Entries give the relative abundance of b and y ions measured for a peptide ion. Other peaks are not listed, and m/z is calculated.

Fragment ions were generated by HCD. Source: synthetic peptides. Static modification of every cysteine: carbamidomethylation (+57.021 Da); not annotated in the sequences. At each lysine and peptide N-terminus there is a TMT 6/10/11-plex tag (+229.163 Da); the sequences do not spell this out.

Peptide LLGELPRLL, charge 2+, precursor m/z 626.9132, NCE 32
504.824	100 b7++
642.402	95 b4
755.486	79 b5
343.254	74 b1
611.424	71 y5
910.572	70 y8
797.488	50 y7
456.338	38 b2
513.360	27 b3
561.366	26 b8++
498.340	23 y4
245.186	15 y2
132.102	5 y1
740.466	5 y6

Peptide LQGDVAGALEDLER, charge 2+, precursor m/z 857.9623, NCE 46
175.119	100 y1
417.246	67 y3
643.361	64 b4
343.254	44 b1
471.313	18 b2
742.430	18 b5
870.488	18 b7
532.273	14 y4
304.162	11 y2
941.525	10 b8
1072.563	10 y10
813.467	9 b6
528.334	6 b3
902.458	4 y8
973.495	3 y9
661.315	2 y5
774.399	2 y6
845.436	2 y7
1244.612	2 y12
1054.609	1 b9
1298.679	1 b11

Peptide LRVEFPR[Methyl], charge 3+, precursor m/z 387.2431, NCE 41
189.135	100 y1
286.187	68 y2
343.254	47 b1
364.237	46 b4++
433.256	41 y3
250.181	31 b2++
562.298	27 y4
661.367	21 y5
143.597	6 y2++
217.132	6 y3++
409.238	6 y6++
727.466	4 b4

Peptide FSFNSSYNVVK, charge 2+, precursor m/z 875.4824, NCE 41
376.276	100 y1
464.271	79 b2
377.239	76 b1
475.344	52 y2
725.382	49 b4
1176.552	40 b8
899.446	36 b6
611.339	33 b3
812.414	29 b5
574.413	21 y3
1062.509	19 b7
688.456	18 y4
851.519	7 y5
938.551	7 y6
1275.621	7 b9
1025.583	5 y7
1374.689	5 b10

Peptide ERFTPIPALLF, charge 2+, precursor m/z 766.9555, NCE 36
571.332	100 b8++
627.874	47 b9++
535.813	34 b7++
487.287	23 b6++
973.567	17 b6
1141.657	16 b8
684.416	9 b10++
1254.741	9 b9
279.170	8 y2
166.086	4 y1
430.745	3 b5++
560.344	3 y5
763.430	3 b4
515.314	2 b2
860.483	1 b5